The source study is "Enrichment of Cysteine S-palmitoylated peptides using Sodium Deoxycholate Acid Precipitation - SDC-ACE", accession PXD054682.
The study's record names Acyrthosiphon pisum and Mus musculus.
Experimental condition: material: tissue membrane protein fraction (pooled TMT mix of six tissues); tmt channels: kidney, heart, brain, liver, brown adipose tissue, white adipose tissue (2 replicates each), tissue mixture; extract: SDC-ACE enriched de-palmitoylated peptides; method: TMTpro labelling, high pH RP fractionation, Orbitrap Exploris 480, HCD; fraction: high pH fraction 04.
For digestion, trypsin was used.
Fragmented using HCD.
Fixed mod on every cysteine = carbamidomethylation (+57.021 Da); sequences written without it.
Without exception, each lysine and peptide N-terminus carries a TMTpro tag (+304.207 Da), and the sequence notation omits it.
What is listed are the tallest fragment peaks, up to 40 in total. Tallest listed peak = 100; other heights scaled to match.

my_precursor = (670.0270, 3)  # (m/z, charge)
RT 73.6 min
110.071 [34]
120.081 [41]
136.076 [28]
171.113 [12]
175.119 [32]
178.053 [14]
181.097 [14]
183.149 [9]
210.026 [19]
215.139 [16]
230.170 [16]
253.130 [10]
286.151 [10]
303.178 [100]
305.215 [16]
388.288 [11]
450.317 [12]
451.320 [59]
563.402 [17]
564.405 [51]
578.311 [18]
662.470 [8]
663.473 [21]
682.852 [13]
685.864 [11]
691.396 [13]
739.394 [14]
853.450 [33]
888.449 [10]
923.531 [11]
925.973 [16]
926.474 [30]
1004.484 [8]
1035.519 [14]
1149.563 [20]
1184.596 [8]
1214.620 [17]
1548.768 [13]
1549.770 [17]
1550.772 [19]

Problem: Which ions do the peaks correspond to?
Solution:
y(1) +R: 175.119
y(2) +Q: 303.178
y(8): 1004.484
y(10) +PI: 1214.620
y(11)(2+) +R: 685.864
b(9)(2+): 682.852
b(10)(2+) +L: 739.394
b(12)(2+) +LD: 853.450
y(2)-17: 286.151
Imm-F: 120.081
whole tag: 305.215

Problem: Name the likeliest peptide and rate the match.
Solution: AFDRPICEALLDQR
Probability correct: 0.99
Lower-ranked matches: n/a

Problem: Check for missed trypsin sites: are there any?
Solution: No, none.